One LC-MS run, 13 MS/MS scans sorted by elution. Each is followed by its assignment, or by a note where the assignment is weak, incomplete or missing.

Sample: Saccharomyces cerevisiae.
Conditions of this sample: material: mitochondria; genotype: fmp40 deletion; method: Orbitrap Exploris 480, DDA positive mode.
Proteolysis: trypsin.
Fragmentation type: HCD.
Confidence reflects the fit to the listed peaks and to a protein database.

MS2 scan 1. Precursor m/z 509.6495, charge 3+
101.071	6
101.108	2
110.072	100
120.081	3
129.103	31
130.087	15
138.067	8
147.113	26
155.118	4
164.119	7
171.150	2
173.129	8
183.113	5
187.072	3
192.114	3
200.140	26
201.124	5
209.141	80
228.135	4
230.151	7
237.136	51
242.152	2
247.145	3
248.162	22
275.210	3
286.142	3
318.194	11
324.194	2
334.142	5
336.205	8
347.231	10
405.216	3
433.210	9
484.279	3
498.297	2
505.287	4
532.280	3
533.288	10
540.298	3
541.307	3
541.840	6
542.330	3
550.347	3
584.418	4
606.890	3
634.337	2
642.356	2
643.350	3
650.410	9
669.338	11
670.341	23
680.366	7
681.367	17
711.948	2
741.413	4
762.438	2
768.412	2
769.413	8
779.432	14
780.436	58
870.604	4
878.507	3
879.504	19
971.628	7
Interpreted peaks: y1 = 147.113; y2 = 275.210; y5 = 584.418; y9 = 971.628; y10++ = 550.347; y11++ = 606.890; y12++ = 650.410; b2 = 228.135; y1-H2O = 129.103; y1-NH3 = 130.087; y10-NH3++ = 541.840; a2 = 200.140; imm Q = 101.071; imm K = 101.108
Possible identities:
1. NLSLQTGTKPVLKK	0.90
PTMs: none
Bonds covered: 7 of 13
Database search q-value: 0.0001
Taxon: Saccharomyces cerevisiae

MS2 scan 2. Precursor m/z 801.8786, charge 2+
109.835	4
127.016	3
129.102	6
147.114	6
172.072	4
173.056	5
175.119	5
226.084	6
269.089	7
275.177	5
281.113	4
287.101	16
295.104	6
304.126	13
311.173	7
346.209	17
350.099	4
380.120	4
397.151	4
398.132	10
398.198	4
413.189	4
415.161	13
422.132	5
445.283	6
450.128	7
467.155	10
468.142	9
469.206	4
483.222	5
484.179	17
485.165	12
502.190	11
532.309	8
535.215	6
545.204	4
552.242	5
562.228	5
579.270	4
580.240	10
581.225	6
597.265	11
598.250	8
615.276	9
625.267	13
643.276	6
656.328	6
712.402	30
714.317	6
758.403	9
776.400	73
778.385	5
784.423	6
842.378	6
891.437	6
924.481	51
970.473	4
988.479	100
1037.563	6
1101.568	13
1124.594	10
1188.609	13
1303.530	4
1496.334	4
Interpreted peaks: y1 = 147.114; y2 = 275.177; y3 = 346.209; y4 = 445.283; y5 = 532.309; y7 = 776.400; y8 = 891.437; y9 = 988.479; y10 = 1101.568; y11 = 1188.609; b2 = 173.056; b3 = 287.101; b4 = 415.161; b5 = 502.190; b6 = 615.276; y1-H2O = 129.102; y7-CH4SO = 712.402; y7-H2O = 758.403; y9-CH4SO = 924.481; y9-H2O = 970.473; y10-CH4SO = 1037.563; b3-H2O = 269.089; b4-H2O = 397.151; b4-NH3 = 398.132; b5-H2O = 484.179; b5-NH3 = 485.165; b6-H2O = 597.265; b6-NH3 = 598.250; internal-GN = 172.072; internal-PDPM[Oxidation]SV = 643.276
Possible identities:
1. DGNQSLPDPM[Oxidation]SVAQK	0.99
PTMs: oxidation on M10
Bonds covered: 12 of 14
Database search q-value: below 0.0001
Taxon: Saccharomyces cerevisiae

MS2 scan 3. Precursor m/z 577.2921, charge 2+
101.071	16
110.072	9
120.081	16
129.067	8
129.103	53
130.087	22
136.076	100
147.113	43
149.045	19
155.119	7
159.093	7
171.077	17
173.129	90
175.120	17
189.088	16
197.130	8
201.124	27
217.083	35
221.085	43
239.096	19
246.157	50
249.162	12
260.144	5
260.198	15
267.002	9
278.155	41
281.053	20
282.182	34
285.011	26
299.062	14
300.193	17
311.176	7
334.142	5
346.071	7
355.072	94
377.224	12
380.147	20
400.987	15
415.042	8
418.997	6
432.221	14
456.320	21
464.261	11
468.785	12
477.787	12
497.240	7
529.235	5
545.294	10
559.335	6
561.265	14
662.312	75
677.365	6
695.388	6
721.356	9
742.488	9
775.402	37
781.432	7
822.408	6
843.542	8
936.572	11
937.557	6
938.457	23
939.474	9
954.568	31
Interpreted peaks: -
Possible identities: unassigned
Several fragments fit a peptide of similar m/z: TDYLTEADAR, 2+, precursor 577.77. Ions: y1 = 175.120; b2 = 217.083; y2 = 246.157; b3 = 380.147; y4 = 432.221; y5 = 561.265; y6 = 662.312; y8 = 938.457

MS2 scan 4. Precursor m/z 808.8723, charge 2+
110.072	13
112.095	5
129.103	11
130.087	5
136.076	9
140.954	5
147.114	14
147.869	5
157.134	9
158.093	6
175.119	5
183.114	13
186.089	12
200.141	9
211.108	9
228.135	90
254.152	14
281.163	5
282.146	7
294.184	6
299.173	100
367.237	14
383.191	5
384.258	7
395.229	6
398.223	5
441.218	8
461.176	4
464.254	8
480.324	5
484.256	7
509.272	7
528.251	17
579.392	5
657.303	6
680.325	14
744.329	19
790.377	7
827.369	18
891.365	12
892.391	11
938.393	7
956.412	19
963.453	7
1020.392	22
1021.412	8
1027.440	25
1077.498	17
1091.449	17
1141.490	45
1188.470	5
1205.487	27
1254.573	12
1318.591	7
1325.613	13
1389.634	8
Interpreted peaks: y1 = 147.114; y2 = 294.184; y3 = 441.218; y4 = 528.251; y5 = 657.303; y6 = 744.329; y7 = 891.365; y9 = 1091.449; y10 = 1205.487; b2 = 228.135; b3 = 299.173; y1-H2O = 129.103; y1-NH3 = 130.087; y4-CH4SO = 464.254; y6-CH4SO = 680.325; y7-CH4SO = 827.369; y8-CH4SO = 956.412; y9-CH4SO = 1027.440; y10-CH4SO = 1141.490; y10-NH3 = 1188.470; y11-CH4SO = 1254.573; y12-CH4SO = 1325.613; b2-NH3 = 211.108; b3-H2O = 281.163; b3-NH3 = 282.146; b4-NH3 = 395.229; b5-NH3 = 509.272; a2 = 200.141; internal-NA-CO = 158.093; internal-NA = 186.089
Possible identities:
1. LNALNAEM[Oxidation]SESM[Oxidation]FK	0.99
PTMs: oxidation on M8 and oxidation on M12
Bonds covered: 11 of 13
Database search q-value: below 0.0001
Taxon: Saccharomyces cerevisiae

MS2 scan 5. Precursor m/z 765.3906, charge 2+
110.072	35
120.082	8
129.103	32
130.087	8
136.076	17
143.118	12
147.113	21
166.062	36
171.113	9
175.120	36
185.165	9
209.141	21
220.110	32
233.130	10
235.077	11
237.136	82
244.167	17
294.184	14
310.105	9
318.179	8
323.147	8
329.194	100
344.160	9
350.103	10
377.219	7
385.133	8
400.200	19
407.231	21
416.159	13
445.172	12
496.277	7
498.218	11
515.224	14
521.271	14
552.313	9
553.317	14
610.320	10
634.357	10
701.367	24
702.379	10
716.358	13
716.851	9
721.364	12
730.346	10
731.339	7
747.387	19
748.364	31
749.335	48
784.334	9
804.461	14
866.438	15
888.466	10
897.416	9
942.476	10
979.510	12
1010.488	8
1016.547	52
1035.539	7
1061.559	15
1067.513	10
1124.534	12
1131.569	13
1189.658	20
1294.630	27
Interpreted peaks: y1 = 147.113; y3 = 407.231; y4 = 521.271; y5 = 634.357; y7 = 804.461; b2 = 237.136; b3 = 400.200; b4 = 515.224; y1-H2O = 129.103; y1-NH3 = 130.087; a2 = 209.141; internal-HYD = 416.159; imm H = 110.072; imm Y = 136.076
Possible identities:
1. VHYDPNGILNPYK	0.90
PTMs: none
Bonds covered: 8 of 12
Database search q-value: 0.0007
Taxon: Saccharomyces cerevisiae

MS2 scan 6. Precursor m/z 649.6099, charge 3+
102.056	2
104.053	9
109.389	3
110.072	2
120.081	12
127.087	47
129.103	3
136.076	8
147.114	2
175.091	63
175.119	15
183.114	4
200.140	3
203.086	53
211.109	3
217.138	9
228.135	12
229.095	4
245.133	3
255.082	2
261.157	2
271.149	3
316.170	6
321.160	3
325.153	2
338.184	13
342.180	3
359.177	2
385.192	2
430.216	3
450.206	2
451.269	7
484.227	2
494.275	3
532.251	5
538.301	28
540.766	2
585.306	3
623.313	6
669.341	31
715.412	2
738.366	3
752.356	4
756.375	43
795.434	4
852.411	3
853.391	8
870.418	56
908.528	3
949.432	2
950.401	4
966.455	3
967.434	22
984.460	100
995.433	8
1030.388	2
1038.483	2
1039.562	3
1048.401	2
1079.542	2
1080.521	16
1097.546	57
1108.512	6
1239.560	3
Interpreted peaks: y1 = 175.119; y4 = 494.275; y5 = 623.313; y6 = 752.356; b9 = 1048.401; b9-H2O = 1030.388; imm E = 102.056; imm H = 110.072; imm F = 120.081; imm Y = 136.076
Possible identities:
1. YSDAHDEETFEEFTAR	0.90
PTMs: none
Bonds covered: 5 of 15
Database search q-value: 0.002
Taxon: Saccharomyces cerevisiae
Further peaks fit a co-eluting peptide: AMLNNSMSLYR, 2+, precursor 650.31. Ions: b2 = 203.086; b3 = 316.170; y2 = 338.184; b4 = 430.216; y3 = 451.269; y4 = 538.301; y5 = 669.341; y6 = 756.375; y7 = 870.418; y8 = 984.460; y9 = 1097.546

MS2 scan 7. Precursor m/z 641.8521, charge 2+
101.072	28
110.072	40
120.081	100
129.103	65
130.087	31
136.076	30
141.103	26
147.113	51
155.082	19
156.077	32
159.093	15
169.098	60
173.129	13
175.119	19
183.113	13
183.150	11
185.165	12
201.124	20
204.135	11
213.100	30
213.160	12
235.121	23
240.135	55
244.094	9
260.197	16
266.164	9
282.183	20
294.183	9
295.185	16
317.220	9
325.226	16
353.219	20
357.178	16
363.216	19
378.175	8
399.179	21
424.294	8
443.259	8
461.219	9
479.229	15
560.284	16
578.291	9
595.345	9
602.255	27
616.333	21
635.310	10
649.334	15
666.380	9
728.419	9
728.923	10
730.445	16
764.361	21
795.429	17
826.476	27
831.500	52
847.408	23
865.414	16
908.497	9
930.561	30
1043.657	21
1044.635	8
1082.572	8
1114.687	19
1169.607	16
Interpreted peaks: y1 = 147.113; y6 = 666.380; y7 = 795.429; y8 = 908.497; y10 = 1082.572; y11 = 1169.607; b2 = 201.124; y1-H2O = 129.103; y1-NH3 = 130.087; b2-H2O = 183.113; b4-H2O = 357.178; a2 = 173.129; imm F = 120.081
Possible identities:
1. ISSSIEFASLTK	0.98
PTMs: none
Bonds covered: 6 of 11
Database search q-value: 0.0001
Taxon: Saccharomyces cerevisiae

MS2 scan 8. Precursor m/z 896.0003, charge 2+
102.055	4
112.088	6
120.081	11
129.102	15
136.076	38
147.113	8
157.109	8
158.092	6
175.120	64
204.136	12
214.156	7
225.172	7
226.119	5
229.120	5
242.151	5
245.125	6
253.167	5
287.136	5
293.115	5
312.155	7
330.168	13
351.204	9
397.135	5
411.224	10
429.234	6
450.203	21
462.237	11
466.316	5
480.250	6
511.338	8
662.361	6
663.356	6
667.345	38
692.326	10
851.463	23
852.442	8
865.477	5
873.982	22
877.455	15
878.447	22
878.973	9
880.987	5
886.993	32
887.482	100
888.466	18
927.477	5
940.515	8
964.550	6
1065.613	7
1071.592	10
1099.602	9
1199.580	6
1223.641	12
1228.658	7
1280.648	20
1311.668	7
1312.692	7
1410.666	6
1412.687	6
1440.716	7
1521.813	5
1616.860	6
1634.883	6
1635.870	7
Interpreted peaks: y1 = 175.120; y8 = 940.515; y11 = 1280.648; y13 = 1521.813; y14 = 1634.883; b4 = 511.338; b7 = 851.463; b8 = 964.550; b9 = 1065.613; b10 = 1228.658; b14 = 1616.860; y1-H2O = 157.109; y1-NH3 = 158.092; y2-NH3 = 245.125; y8-NH3++ = 462.237; b2-NH3 = 253.167; prec-H2O++ = 886.993; prec-NH3++ = 887.482; internal-LQ-CO = 214.156; internal-LQ = 242.151; imm E = 102.055; imm R-NH3 = 112.088; imm Y = 136.076
Possible identities:
1. RLQLPNELTYSTLSR	0.99
PTMs: none
Bonds covered: 8 of 14
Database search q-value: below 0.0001
Taxon: Saccharomyces cerevisiae

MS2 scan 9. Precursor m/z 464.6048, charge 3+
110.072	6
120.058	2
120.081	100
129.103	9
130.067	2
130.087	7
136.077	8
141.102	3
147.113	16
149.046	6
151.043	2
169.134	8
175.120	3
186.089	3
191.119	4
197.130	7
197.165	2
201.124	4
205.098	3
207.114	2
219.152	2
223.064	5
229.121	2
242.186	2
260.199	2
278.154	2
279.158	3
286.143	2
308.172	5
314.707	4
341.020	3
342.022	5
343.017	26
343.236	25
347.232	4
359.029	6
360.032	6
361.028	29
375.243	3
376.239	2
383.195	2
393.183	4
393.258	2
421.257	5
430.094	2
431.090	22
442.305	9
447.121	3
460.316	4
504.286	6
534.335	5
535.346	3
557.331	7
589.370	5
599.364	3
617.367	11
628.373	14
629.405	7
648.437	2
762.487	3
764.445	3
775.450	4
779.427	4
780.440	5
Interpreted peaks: y1 = 147.113; y3 = 343.236; y4 = 442.305; y5 = 557.331; y6 = 628.373; y7 = 775.450; b3 = 375.243; b4 = 504.286; b5 = 617.367; b6 = 764.445; y1-H2O = 129.103; y1-NH3 = 130.087; b5-H2O = 599.364; internal-VP-CO = 169.134; internal-VP = 197.130; internal-VE-CO = 201.124; internal-VE = 229.121; internal-ADV = 286.143; internal-ADVP = 383.195; imm F = 120.081
Possible identities:
1. KFVELFADVPVK	0.99
PTMs: none
Bonds covered: 8 of 11
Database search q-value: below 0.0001
Taxon: Saccharomyces cerevisiae

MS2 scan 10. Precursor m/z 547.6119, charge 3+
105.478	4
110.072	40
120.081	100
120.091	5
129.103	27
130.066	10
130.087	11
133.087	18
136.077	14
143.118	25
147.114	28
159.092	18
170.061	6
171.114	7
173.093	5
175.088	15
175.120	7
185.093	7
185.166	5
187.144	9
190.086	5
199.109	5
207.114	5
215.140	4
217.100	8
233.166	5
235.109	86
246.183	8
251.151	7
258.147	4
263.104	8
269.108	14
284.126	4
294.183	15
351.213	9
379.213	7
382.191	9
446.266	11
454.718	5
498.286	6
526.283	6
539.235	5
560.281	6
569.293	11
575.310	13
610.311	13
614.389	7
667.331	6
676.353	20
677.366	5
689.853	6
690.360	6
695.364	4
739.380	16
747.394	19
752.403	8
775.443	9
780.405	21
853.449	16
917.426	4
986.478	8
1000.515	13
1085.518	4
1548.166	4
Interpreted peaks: y1 = 147.114; y2 = 294.183; y6 = 695.364; y7 = 752.403; y8 = 853.449; y9 = 1000.515; y10++ = 569.293; y13++ = 689.853; b2 = 263.104; y1-H2O = 129.103; y1-NH3 = 130.087; y6-H2O = 677.366; y10-H2O++ = 560.281; a2 = 235.109; internal-LH = 251.151; internal-GALH = 379.213; imm H = 110.072; imm F = 120.081; y13++ isotope = 690.360
Possible identities:
1. DFGALHFTGSTNVFK	0.99
PTMs: none
Bonds covered: 8 of 14
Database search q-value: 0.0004
Taxon: Saccharomyces cerevisiae

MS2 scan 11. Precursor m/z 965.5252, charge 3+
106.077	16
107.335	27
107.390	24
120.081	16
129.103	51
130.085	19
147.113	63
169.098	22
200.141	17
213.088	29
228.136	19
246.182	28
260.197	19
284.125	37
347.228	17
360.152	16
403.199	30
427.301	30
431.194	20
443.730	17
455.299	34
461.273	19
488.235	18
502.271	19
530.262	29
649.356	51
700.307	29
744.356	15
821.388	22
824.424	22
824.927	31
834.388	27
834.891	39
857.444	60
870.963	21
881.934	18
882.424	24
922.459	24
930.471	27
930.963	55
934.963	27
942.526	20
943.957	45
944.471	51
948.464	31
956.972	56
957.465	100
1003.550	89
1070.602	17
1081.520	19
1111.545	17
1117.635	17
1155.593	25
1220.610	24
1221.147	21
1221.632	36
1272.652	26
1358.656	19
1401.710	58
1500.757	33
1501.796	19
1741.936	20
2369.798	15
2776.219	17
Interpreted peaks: y1 = 147.113; y2 = 260.197; y5 = 649.356; y8 = 1003.550; y8++ = 502.271; b4 = 455.299; b8 = 942.526; y1-H2O = 129.103; y1-NH3 = 130.085; a4 = 427.301; imm F = 120.081
Possible identities:
1. KLNVPGFWPDPATLNQIPKEPYEIK	0.90
PTMs: none
Bonds covered: 6 of 24
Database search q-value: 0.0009
Taxon: Saccharomyces cerevisiae

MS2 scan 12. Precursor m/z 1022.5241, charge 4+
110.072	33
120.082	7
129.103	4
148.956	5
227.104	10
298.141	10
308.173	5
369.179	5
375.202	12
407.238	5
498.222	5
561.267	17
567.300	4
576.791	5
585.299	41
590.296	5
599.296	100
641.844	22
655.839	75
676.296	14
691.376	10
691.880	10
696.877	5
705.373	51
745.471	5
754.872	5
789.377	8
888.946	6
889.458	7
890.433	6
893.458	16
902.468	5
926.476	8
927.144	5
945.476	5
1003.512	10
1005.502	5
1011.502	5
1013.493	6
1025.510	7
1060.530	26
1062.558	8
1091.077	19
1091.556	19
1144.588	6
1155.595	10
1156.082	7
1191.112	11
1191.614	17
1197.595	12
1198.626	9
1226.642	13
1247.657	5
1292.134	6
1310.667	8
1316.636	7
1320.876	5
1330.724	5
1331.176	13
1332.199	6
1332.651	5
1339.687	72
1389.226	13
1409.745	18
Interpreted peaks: y3 = 375.202; y5 = 561.267; y6 = 676.296; y7 = 789.377; y8 = 902.468; y10 = 1144.588; y12 = 1316.636; y20++ = 1062.558; y21++ = 1091.077; y22++ = 1155.595; y23++ = 1191.112; y24++ = 1226.642; y26++ = 1339.687; y26+++ = 893.458; y27++ = 1389.226; y27+++ = 926.476; b9 = 890.433; b10 = 1003.512; b11 = 1060.530; b12 = 1197.595; b12++ = 599.296; b13 = 1310.667; b13++ = 655.839; b14 = 1409.745; b14++ = 705.373; b18++ = 889.458; y1-H2O = 129.103; y26-NH3++ = 1331.176; b12-H2O++ = 590.296; internal-PE = 227.104; internal-PEA = 298.141; internal-IGH = 308.173; internal-PEAA = 369.179; internal-PEAAE = 498.222; imm H = 110.072; imm F = 120.082; y23++ isotope = 1191.614
Possible identities:
1. FSGGSHGFLIGHIVPEAAEGGPIGLVRDGDEIIIDADNNK	0.90
PTMs: none
Bonds covered: 18 of 39
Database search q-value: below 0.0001
Taxon: Saccharomyces cerevisiae

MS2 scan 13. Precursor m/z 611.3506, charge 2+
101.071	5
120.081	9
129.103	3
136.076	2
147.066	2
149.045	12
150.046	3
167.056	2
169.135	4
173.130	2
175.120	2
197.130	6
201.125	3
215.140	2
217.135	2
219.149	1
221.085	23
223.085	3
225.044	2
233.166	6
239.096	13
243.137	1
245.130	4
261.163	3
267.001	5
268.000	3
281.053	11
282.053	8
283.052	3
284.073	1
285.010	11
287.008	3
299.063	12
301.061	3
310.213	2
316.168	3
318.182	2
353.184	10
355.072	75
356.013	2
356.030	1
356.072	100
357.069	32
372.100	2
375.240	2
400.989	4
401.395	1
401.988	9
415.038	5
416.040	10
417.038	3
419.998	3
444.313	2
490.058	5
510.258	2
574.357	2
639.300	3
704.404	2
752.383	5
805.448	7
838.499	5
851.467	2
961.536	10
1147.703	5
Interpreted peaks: y1 = 175.120; y3 = 375.240; y6 = 704.404; y7 = 805.448; y9 = 961.536; b2 = 261.163; b3 = 318.182; a2 = 233.166; imm F = 120.081
Possible identities:
1. LFGVTTLDSIR	0.90
PTMs: none
Bonds covered: 6 of 10
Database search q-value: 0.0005
Taxon: Saccharomyces cerevisiae